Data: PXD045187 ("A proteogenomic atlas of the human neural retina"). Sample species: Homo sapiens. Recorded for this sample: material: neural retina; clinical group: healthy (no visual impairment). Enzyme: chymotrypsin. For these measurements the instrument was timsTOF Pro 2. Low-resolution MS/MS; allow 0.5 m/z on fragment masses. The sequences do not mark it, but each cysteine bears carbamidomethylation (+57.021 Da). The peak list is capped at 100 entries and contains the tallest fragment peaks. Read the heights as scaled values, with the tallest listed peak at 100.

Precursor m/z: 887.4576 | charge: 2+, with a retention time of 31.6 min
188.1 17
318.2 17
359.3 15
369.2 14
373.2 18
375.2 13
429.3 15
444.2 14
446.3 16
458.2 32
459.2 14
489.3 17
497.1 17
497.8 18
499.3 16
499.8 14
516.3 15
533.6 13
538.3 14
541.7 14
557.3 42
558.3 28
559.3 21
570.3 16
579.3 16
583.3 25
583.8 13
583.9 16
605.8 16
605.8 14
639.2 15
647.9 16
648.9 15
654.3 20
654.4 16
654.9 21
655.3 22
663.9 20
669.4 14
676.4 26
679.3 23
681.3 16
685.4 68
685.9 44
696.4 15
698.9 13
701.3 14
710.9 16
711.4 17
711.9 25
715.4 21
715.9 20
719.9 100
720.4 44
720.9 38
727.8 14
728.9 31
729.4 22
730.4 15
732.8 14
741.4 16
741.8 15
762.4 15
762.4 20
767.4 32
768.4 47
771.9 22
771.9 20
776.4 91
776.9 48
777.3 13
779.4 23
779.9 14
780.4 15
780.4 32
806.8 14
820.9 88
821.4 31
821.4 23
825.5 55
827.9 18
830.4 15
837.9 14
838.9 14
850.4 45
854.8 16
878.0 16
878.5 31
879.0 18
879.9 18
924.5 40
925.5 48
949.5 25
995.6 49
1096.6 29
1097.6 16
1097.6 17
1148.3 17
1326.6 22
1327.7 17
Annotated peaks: 188.1 a2, 318.2 y2, 444.2 y4-H2O, 583.3 a6, 685.4 b14^2, 728.9 b15^2, 779.4 y7, 779.9 y15^2, 825.5 b8, 830.4 y16^2, 850.4 y8, 878.5 prec-H2O^2, 924.5 b9, 949.5 y9, 995.6 b10, 1096.6 b11, 1097.6 b11 iso1
Candidate: NTPRAATIVATSEGSLW
Confidence in the match: 0.99
Modified residues: none; Elemental formula: C77H124N22O26; Theoretical neutral mass: 1772.9057 Da; Mass error: -2.9 ppm; Explained intensity: 21%; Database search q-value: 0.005; Protein match: cAMP-dependent protein kinase type II-alpha regulatory subunit (PRKAR2A, P13861); Position in protein: 214-230; Observed mass: 1772.901 Da